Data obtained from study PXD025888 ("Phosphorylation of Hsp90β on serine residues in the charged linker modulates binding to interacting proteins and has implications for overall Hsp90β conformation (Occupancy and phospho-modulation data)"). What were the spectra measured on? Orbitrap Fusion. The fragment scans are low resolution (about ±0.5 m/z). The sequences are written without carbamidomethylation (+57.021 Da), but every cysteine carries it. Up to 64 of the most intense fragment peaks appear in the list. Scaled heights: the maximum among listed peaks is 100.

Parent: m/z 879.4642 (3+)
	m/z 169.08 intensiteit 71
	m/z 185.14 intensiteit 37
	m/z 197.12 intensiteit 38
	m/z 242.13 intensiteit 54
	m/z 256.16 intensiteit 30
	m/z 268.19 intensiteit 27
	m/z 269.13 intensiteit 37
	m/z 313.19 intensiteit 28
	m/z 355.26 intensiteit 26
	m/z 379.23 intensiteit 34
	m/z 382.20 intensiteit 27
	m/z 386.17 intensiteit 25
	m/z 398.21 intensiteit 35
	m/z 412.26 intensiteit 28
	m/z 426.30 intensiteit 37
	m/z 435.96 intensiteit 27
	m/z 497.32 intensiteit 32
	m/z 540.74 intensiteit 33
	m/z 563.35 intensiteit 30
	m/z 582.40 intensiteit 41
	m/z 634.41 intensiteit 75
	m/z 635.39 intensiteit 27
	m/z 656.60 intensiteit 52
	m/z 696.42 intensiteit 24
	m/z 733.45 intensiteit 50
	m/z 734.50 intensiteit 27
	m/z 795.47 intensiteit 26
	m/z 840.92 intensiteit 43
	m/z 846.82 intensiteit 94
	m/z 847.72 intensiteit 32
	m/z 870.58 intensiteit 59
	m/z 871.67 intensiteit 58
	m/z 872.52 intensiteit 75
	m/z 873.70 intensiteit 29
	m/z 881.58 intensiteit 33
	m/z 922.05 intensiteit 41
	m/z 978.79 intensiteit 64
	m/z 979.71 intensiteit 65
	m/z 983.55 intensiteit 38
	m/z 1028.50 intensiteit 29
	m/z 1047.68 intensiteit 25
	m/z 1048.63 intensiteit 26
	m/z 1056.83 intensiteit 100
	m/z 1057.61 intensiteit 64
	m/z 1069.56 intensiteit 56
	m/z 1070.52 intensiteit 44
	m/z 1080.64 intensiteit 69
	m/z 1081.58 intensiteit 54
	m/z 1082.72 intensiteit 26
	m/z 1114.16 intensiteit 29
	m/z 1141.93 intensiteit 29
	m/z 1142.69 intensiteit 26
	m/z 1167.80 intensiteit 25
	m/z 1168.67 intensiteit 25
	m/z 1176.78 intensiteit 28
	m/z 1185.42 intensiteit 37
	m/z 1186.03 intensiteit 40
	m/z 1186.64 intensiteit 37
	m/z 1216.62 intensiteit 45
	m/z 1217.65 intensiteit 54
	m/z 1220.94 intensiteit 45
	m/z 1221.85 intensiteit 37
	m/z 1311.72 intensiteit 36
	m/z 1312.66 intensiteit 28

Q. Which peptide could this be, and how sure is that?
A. VPASGLGVNVTSQDGSSPLHVAALHGR(+10) (0.99)

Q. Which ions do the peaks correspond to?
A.
- y1 +R(+10), 185.14
- y2 +G, 242.13
- y3 +H, 379.23
- y5 +AL, 563.35
- y6 +A, 634.41
- y7 +V, 733.45
- y8 +H, 870.58
- y8++, 435.96
- y9 +L, 983.55
- y10 +P, 1080.64
- y11 +S, 1167.80
- y13 +GS, 1311.72
- y13++, 656.60
- y19++, 978.79
- y21++ +GV, 1056.83
- y23++ +GL, 1141.93
- y24++ +S, 1185.42
- y25++ +A, 1220.94
- y26+++ +P, 846.82
- b2 +VP, 197.12
- b3 +A, 268.19
- b4 +S, 355.26
- b5 +G, 412.26
- b7 +LG, 582.40
- b9 +VN, 795.47
- y21-H2O++, 1047.68
- a2, 169.08
- y20++ or b22-H2O++, 1028.50
- y6 M+1, 635.39
- y7 M+1, 734.50
- y10 M+1, 1081.58
- y13 M+1, 1312.66

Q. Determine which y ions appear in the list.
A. y1, y2, y3, y5, y6, y7, y8, y9, y10, y11, y13, y19, y21, y23, y24, y25 and y26.

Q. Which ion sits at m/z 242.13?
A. Peak m/z 242.13 -> y2: the last 2 residues (GR), charge 1+.

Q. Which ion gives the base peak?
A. The m/z 1056.83 peak is y21++, meaning the last 21 residues (GVNVTSQDGSSPLHVAALHGR), charge 2+.